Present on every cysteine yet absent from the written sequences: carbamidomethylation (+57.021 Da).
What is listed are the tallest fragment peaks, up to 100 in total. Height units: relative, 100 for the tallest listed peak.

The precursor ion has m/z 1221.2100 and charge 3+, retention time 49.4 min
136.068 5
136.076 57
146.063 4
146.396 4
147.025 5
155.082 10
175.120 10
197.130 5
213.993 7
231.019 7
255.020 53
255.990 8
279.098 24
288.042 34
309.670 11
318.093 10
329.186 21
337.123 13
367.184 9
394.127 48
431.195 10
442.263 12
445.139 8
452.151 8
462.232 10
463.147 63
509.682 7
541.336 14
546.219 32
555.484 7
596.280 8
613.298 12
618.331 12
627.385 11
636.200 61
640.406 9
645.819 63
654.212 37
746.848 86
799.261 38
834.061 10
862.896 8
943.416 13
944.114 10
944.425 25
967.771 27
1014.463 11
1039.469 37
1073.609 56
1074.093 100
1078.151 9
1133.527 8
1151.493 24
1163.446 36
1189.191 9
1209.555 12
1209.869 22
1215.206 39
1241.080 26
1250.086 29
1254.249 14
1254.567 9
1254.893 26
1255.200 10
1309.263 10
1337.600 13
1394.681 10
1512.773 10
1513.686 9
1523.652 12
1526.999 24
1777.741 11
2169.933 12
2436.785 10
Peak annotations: immonium Y (136.08) | b2 (155.08) | y1 (175.12) | y5++ (309.67) | int DSD (318.09) | y6++ (367.18) | b4 (431.20) | y4 (462.23) | b5 (546.22) | y10++ (596.28) | y5 (618.33) | y11++ (645.82) | y13++ (746.85) | y17-NH3++ (944.43) | b12 (1163.45) | precursor-H2O+++ (1215.21) | y22-H2O++ (1241.08) | y22++ (1250.09) | b21 (2169.93)
Top candidate: PGFEDSEAGSADSYTSRPSLDSDVSLEEDRESAR
Assignment confidence: good
Chemical formula: C149H229N43O65; Theoretical neutral mass: 3660.5936 Da; Mass error: +4.0 ppm; Explained intensity: 32%; Bond coverage: 11 of 33; From protein: Voltage-dependent L-type calcium channel subunit beta-3 (CACNB3, P54284)

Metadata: The sample was taken from Homo sapiens. Note that fragmentation was by HCD.